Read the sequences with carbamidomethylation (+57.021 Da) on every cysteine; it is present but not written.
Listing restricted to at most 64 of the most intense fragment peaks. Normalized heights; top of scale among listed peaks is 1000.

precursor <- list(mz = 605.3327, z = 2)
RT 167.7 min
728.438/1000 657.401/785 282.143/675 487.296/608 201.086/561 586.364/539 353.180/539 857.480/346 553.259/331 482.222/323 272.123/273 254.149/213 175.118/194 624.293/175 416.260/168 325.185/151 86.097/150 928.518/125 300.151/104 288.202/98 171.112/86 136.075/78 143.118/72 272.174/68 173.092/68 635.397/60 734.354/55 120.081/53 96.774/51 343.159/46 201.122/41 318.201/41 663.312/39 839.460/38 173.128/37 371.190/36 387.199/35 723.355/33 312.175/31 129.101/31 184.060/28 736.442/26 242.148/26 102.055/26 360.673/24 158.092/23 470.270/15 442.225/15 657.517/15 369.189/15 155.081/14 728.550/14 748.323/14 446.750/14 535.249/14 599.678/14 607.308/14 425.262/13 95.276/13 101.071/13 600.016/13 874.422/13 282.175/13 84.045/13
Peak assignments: y1 at 175.118, y2 at 288.202, y3 at 416.260, y4 at 487.296, y5 at 586.364, y6 at 657.401, y7 at 728.438, y8 at 857.480, y9 at 928.518, b3 at 282.143, b4 at 353.180, b5 at 482.222, b6 at 553.259, b7 at 624.293, y1-NH3 at 158.092, y4-NH3 at 470.270, b6-H2O at 535.249, a1 at 84.045, a2 at 155.081, a3 at 254.149, a4 at 325.185, int(AV-CO) at 143.118, int(AV) at 171.112, int(AE-CO) at 173.092, int(AE) at 201.086, int(QI) at 242.148, int(AEA) at 272.123, int(AEAA) at 343.159, int(AVAE) at 371.190, imm(L/I) at 86.097, imm(Q) at 101.071, imm(E) at 102.055
Best hit: [-17.0265]-QAVAEAAVAQIR (99%)
Modified residues: cyclisation to pyroglutamate on the N-terminus
Elemental formula: C52H88N16O17
Monoisotopic mass: 1208.6513 Da
Matched intensity: 88%
Backbone bonds with an ion: 9 of 11
Neutral mass: 1208.651 Da
Stretches of unproven order: Q1-V3

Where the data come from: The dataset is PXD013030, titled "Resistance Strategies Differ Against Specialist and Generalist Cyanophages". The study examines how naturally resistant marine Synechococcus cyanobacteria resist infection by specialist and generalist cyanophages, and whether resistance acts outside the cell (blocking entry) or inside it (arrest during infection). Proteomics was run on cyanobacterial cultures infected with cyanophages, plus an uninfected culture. The sample: organism: Synechococcus; treatment: cyanophage infection. Peptides were produced with trypsin as the protease. Tandem mass spectra were obtained on Q Exactive by means of HCD fragmentation.